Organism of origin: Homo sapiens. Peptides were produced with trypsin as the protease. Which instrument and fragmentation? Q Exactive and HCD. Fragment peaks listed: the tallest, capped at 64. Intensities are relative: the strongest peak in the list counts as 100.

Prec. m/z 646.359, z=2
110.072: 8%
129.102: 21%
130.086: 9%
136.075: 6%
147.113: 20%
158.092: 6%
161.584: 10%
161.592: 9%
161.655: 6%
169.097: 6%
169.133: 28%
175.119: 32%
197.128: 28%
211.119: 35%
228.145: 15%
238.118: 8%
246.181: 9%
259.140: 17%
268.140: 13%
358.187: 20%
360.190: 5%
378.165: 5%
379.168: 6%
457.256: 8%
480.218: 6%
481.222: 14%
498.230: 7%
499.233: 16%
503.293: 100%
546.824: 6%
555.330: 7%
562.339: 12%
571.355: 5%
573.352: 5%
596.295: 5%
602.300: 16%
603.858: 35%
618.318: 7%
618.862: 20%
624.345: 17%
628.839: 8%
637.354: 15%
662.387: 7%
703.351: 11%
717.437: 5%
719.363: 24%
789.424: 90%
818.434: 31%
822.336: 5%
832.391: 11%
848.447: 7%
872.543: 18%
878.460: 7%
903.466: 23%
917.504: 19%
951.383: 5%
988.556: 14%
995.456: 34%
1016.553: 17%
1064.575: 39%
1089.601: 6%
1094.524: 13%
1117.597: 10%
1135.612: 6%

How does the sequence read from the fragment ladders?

Precursor m/z 646.359 at 2+ works out to 1290.703 Da neutral mass.

Beginning at water plus a proton (19.018), read the y ions from the C-terminus:
y1 175.119: +156.101 = R
y ion 503.293: +328.174 = an open gap
y ion 618.318: +115.025 = D
y ion 719.363: +101.045 = T
y ion 818.434: +99.071 = V
y ion 917.504: +99.070 = V
y ion 1064.575: +147.071 = F
Intact peptide (MH+) less the final y ion: 227.14 = possibly A + R, or L/I + N, or Q + V

Reading from the N-terminal end, the b series starts at a proton (1.007):
b2 228.145: +227.138 = possibly A + R, or L/I + N, or Q + V
b ion 573.352: +345.207 = an open gap
b ion 789.424: +216.072 = possibly D + T, or E + S
b ion 903.466: +114.042 = a gap consistent with N, or G + G
b ion 1016.553: +113.087 = L/I
b ion 1117.597: +101.044 = T
Last b ion to whole peptide (MH+, less water): 156.10 = R

Together the steps give [227.138 Da]FVVTD[114.042 Da]LTR, with each open stretch written as its mass. Leu and Ile weigh the same, so both are written L.

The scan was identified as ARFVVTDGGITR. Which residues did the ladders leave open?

227.138 Da is AR, whose residues add up to 227.138.
114.042 Da is GG, whose residues add up to 114.043.
The whole peptide comes to 1290.704 Da, against 1290.703 measured.

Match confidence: 99%
Peak identities:
158.092,y1-NH3
175.119,y1
211.119,b2-NH3
228.145,b2
259.140,y2-NH3
358.187,b3-NH3
360.190,y7^2+
457.256,b4-NH3
503.293,y5
573.352,b5
618.318,y6
637.354,precursor-H2O^2+
719.363,y7
789.424,b7
818.434,y8
903.466,b9
917.504,y9
988.556,a10
1016.553,b10
1064.575,y10
1089.601,a11
1117.597,b11